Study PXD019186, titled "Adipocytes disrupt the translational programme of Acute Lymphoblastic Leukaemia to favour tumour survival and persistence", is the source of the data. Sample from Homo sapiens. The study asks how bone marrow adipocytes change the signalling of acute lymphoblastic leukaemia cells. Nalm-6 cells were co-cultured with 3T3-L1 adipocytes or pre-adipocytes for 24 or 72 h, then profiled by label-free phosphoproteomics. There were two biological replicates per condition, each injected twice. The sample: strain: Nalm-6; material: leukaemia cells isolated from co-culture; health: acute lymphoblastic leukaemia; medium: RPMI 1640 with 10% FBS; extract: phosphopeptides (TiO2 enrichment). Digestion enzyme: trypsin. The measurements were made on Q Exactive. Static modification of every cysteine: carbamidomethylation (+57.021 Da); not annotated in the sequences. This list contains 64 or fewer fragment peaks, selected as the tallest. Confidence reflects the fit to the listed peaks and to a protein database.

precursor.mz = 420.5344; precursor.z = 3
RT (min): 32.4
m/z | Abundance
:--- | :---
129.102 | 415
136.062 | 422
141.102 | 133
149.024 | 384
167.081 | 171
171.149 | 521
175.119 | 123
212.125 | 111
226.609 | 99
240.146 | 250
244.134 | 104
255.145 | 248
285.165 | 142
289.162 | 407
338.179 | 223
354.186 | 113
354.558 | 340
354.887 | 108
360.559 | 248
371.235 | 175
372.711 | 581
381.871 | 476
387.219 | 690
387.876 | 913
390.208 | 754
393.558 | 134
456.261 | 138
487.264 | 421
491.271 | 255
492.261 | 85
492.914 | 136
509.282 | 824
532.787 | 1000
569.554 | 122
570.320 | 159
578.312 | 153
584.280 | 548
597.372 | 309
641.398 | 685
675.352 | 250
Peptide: PARPSPS[Phospho]PTGGR 98%
Calculated monoisotopic mass: 1258.5819 Da
Precursor error: -0.5 ppm
Bonds covered: 5 of 11
Protein: Centrosomal protein CCDC61 (CCDC61, Q9Y6R9)
Position in protein: 330-341
Species: Homo sapiens
Observed mass: 1258.581 Da
Order taken from the database: P1-S5, P6-S7
Fragment annotation:
141.102	a2
175.119	y1
244.134	y5++
255.145	b5++
289.162	y3
338.179	b7-H3PO4++
387.876	prec-H3PO4+++
390.208	y4
487.264	y5
491.271	b5-H2O
492.261	b5-NH3
509.282	b5
532.787	y11-H3PO4++
675.352	b7-H3PO4